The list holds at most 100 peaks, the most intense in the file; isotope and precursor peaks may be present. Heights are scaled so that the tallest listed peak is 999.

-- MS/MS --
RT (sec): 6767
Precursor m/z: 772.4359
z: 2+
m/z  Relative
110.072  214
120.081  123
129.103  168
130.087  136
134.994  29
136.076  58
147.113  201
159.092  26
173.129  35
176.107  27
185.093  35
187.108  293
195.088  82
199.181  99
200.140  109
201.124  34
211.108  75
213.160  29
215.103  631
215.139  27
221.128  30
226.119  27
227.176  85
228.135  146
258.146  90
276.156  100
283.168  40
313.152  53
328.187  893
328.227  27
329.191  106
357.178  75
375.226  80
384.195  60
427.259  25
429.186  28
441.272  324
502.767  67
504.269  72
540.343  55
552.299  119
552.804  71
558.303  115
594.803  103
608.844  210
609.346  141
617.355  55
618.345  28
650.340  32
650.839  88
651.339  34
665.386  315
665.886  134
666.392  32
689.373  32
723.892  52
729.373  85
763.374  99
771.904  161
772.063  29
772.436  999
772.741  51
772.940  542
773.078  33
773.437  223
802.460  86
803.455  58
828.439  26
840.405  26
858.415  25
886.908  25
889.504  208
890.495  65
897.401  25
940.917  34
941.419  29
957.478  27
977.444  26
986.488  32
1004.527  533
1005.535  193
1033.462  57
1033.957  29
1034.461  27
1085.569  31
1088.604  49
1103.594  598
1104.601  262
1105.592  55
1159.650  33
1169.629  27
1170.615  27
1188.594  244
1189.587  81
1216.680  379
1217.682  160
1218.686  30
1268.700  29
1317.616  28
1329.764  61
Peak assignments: {"147.113": "y1", "276.156": "y2", "375.226": "y3", "504.269": "y4", "617.355": "y5", "889.504": "y8", "1004.527": "y9", "502.767": "y9^2", "1103.594": "y10", "552.299": "y10^2", "1216.680": "y11", "608.844": "y11^2", "1329.764": "y12", "665.386": "y12^2", "215.103": "b2", "328.187": "b3", "441.272": "b4", "540.343": "b5", "1268.700": "b12", "129.103": "y1-18", "130.087": "y1-17", "258.146": "y2-18", "187.108": "a2", "772.436": "precursor^2", "199.181": "internal II-28", "213.160": "internal VI", "227.176": "internal II", "329.191": "b3 13C", "552.804": "y10^2 13C", "609.346": "y11^2 13C", "665.886": "y12^2 13C", "666.392": "y12^2 13C2", "772.940": "precursor^2 13C", "773.437": "precursor^2 13C2", "1005.535": "y9 13C", "1104.601": "y10 13C", "1217.682": "y11 13C", "1218.686": "y11 13C2"}
Possible identities:
1) DVIIVDSGKIEVEK (very high, 99%)
Molecular formula: C68H118N16O24; Theoretical neutral mass: 1542.8505 Da; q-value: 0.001; Source protein: Peptidyl-prolyl cis-trans isomerase B (Ppib, P24369); Residues: 196-209; Taxon: Mus musculus; Neutral mass: 1542.857 Da; Order not fixed by the main ion series: D1-V2, S7-K9

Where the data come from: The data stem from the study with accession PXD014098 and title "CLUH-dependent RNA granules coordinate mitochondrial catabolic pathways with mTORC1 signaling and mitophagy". Species sampled: Mus musculus. Conditions of this sample: material: primary hepatocytes; genotype: liver-specific Cluh knockout. Protease: trypsin. The spectra come from Q Exactive, and fragmentation was by HCD.